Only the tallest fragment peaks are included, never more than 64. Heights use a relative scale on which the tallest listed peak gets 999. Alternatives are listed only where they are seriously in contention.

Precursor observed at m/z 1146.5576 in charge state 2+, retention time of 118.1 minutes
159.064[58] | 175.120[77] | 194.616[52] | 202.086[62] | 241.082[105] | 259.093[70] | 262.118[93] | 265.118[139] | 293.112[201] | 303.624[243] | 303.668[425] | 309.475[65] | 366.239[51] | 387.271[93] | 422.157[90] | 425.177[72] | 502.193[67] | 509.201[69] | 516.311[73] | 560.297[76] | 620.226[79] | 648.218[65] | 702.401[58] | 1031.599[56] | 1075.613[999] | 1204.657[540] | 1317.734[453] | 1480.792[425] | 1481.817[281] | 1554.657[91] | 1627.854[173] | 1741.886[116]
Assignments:
m/z 175.120: y_1
m/z 387.271: y_3
m/z 516.311: y_4
m/z 702.401: y_5
m/z 1075.613: y_8
m/z 1204.657: y_9
m/z 1317.734: y_10
m/z 1480.792: y_11
m/z 1627.854: y_12
m/z 1741.886: y_13
m/z 293.112: b_2
m/z 422.157: b_3
m/z 648.218: b_5-NH3
m/z 265.118: a_2
m/z 241.082: internal EE-H2O
m/z 259.093: internal EE
m/z 262.118: internal NF
m/z 425.177: internal NFY
Proposed sequence: YEEENFYLEPYLK(cm)EVIR, probability 75%
Observed mass: 2291.101 Da

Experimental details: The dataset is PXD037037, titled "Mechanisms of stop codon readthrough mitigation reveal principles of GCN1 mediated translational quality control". Species in the dataset: Caenorhabditis elegans and Homo sapiens. enzyme=trypsin. Acquisition: HCD on Q Exactive HF.